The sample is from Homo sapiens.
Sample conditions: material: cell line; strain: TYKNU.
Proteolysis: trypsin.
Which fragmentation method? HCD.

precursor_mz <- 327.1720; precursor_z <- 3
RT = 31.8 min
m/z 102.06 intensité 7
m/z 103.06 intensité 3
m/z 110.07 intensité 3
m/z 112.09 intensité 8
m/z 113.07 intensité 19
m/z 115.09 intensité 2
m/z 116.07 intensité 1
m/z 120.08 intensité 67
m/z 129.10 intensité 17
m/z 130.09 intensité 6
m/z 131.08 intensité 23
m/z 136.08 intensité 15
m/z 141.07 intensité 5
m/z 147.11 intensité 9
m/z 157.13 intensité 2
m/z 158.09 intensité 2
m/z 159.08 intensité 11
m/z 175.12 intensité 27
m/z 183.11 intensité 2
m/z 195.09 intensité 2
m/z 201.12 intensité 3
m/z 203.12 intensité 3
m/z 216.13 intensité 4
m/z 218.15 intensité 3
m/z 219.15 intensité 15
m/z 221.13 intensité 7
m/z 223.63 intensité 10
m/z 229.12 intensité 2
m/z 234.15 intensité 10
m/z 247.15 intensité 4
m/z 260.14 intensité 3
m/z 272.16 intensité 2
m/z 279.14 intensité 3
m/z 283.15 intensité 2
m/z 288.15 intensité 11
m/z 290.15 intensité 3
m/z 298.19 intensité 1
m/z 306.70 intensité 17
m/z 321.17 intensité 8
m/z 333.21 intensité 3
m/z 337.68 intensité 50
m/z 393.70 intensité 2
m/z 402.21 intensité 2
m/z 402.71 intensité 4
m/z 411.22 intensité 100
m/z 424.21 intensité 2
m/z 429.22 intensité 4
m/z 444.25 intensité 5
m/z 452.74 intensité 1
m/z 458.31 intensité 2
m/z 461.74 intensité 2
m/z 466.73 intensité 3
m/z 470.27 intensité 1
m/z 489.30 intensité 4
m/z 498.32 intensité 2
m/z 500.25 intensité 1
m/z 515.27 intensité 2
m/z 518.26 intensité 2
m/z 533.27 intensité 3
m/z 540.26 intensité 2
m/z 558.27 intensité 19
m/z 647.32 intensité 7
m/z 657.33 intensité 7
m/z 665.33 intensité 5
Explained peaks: immonium E = 102.06, immonium R-NH3 = 112.09, immonium F = 120.08, a2+ = 131.08, b2-H2O+ = 141.07, y1-NH3+ = 158.09, b2+ = 159.08, y1+ = 175.12, internal VE-CO = 201.12, internal FV-CO = 219.15, y3++ = 223.63, internal VE = 229.12, internal FV = 247.15, y4-H2O++ = 279.14, y4++ = 288.15, y2+ = 290.15, p-H2O+++ = 321.17, y5++ = 337.68, y6-H2O++ = 402.21, y6-NH3++ = 402.71, y6++ = 411.22, y3-NH3+ = 429.22, y7-H2O++ = 452.74, y7++ = 461.74, internal VERD = 500.25, y4-NH3+ = 558.27, y5-NH3+ = 657.33
Peptide: GTFVERDR, 0.99
Modified residues: none; Calculated monoisotopic mass: 978.4883 Da; Matched intensity: 69%; Cleavages seen: 7 of 7; Protein match: U1 small nuclear ribonucleoprotein A (SNRPA, P09012); Species: Homo sapiens; Observed mass: 978.494 Da; Order not fixed by the main ion series: none